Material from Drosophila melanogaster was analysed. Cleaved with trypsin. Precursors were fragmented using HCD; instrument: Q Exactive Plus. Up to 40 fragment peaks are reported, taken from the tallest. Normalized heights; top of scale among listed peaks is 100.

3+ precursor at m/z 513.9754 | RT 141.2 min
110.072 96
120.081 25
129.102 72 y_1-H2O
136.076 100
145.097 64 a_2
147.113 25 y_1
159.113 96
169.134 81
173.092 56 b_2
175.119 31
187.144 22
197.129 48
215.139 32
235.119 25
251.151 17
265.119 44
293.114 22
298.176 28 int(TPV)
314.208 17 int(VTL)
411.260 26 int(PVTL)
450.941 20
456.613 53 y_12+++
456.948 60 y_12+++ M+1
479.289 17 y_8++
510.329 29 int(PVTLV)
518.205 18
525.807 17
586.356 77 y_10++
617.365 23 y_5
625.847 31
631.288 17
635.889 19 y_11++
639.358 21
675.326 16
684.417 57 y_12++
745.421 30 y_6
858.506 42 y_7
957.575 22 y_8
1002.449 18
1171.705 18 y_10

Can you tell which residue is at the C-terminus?
Lysine, K.

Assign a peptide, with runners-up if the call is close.
ATPVTLVLQDVKQK
Confidence in the match: very strong